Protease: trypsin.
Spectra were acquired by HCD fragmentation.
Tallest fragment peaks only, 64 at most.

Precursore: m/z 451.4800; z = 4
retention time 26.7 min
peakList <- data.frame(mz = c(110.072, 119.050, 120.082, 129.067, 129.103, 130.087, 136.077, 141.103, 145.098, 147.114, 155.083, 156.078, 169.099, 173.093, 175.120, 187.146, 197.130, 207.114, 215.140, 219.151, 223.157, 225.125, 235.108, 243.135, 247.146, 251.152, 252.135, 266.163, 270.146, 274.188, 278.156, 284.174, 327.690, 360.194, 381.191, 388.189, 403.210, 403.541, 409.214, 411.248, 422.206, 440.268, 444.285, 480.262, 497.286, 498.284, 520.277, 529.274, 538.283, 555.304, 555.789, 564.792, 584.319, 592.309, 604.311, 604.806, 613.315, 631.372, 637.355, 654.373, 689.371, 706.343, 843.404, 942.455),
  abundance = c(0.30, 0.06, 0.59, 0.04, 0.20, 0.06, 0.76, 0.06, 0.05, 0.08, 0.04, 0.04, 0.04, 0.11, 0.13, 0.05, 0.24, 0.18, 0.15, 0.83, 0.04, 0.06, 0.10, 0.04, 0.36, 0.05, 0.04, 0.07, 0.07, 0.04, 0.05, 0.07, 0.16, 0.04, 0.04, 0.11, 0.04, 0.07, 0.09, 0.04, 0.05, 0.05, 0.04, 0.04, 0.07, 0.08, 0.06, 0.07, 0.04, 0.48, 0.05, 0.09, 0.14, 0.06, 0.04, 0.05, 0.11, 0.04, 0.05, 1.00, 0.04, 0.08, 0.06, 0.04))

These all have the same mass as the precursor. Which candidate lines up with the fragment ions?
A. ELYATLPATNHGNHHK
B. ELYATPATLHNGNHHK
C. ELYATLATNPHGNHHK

Choice B, ELYATPATLHNGNHHK. A count of matched b and y ions gives 7 for A, 10 for B and 5 for C.

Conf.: firm
Peak annotations: y1 (147.114), y2 (284.174), y6 (706.343), y7 (843.404), y7++ (422.206), y9++ (529.274), y10++ (564.792), y11++ (613.315), y11+++ (409.214), b2 (243.135), y1-H2O (129.103), y1-NH3 (130.087), y2-H2O (266.163), y10-H2O++ (555.789), y11-H2O++ (604.311), y11-NH3++ (604.806), b2-H2O (225.125), b3-H2O (388.189), a2 (215.140), int ATP-H2O (252.135), int ATP (270.146), immonium H (110.072), immonium Y (136.077)
Another precursor seems to contribute: FVVGSHVR (2+, m/z 450.76): y1 (175.120), b2 (247.146), y2 (274.188), y3 (411.248), y4 (498.284), y5 (555.304), y6 (654.373)